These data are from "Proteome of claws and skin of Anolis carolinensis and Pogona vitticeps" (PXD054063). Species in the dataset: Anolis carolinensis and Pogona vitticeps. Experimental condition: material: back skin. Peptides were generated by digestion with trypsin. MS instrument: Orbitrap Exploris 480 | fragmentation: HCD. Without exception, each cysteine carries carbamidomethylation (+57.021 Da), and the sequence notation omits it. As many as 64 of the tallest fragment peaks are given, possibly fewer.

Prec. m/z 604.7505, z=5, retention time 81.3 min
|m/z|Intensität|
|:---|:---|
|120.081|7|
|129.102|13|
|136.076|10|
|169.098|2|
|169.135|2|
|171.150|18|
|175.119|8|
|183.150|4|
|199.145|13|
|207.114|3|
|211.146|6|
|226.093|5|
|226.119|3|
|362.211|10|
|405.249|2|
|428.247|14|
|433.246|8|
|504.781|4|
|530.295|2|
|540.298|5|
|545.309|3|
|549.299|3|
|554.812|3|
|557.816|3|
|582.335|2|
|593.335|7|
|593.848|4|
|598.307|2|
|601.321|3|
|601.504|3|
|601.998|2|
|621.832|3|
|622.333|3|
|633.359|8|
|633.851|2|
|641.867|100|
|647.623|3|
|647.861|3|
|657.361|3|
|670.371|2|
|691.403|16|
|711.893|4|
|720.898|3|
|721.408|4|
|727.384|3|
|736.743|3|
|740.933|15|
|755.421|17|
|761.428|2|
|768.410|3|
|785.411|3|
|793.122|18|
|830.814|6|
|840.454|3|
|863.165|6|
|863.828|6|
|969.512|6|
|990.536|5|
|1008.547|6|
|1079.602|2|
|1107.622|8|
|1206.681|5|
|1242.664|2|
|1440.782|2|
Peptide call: VVYAPLIGARPSESVVVPANTRNVLLER (high)
Modified residues: none; Elemental formula: C135H227N39O39; Theoretical neutral mass: 3018.6978 Da; Backbone bonds with an ion: 15 of 27; Protein: Collagen alpha-1(XII) chain isoform X1 (COL12A1, A0ABM5GDJ7); Residues: 1970-1997; Observed mass: 3018.716 Da
Peaks accounted for: 136.076 (immonium Y), 169.098 (internal AP), 171.150 (a2), 175.119 (y1), 183.150 (internal PL-CO), 199.145 (b2), 211.146 (internal PL), 362.211 (b3), 405.249 (a4), 428.247 (y11+++), 433.246 (b4), 530.295 (b5), 549.299 (y9-NH3++), 557.816 (y9++), 593.335 (y10++), 633.359 (y11-NH3++), 641.867 (y11++), 691.403 (y12++), 711.893 (b14-H2O++), 720.898 (b14++), 740.933 (y13++), 755.421 (y21+++), 761.428 (b15-H2O++), 793.122 (y22+++), 830.814 (b24+++), 863.165 (y24+++), 990.536 (y18++), 1206.681 (b12-H2O), 1440.782 (b14)